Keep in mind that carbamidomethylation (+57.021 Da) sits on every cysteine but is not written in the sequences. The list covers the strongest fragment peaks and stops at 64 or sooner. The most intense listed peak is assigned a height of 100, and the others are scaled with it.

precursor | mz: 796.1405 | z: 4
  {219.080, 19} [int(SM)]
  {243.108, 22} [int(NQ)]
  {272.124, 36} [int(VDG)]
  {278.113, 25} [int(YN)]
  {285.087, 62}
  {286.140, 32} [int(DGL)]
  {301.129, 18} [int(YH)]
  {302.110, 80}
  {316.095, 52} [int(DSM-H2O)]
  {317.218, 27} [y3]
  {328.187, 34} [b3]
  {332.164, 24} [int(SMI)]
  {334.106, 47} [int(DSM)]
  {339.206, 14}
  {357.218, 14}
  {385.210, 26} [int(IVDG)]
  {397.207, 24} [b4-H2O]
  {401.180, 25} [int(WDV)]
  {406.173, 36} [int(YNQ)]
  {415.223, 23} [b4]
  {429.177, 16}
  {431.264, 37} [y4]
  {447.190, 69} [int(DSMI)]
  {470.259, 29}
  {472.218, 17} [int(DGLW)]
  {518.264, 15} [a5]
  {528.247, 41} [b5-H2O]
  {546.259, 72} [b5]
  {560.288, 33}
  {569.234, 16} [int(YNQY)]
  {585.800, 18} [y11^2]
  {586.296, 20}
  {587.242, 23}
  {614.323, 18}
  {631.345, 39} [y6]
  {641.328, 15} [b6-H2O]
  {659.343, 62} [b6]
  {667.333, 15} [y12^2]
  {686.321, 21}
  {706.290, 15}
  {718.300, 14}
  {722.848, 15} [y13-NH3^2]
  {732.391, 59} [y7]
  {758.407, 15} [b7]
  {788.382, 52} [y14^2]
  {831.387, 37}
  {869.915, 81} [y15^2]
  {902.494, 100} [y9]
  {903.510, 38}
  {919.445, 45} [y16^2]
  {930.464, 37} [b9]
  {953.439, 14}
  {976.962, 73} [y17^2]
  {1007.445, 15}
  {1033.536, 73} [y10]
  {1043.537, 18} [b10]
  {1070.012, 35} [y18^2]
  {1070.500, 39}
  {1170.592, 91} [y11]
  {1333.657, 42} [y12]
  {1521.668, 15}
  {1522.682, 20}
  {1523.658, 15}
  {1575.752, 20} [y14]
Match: LVDSMIVDGLWDVYNQYHMGITAENVAK (prob. 0.99)
Modifications: none | Formula: C142H217N35O44S2 | Explained intensity: 75% | Protein: Acetyl-CoA acetyltransferase (Acetoacetyl-CoA thiolase) (phaA, Q1LNN6) | Position in protein: 139-166 | Species: Cupriavidus metallidurans | Neutral mass: 3180.533 Da

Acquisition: This sample is of Cupriavidus metallidurans CH34 origin. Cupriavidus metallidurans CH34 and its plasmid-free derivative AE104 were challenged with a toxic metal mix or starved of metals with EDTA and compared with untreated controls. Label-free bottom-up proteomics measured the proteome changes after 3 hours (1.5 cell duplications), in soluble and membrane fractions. Conditions of this sample: medium: Tris-buffered mineral salt medium with sodium gluconate. Cleaved with trypsin. Data were collected with HCD fragmentation on Orbitrap Exploris 480.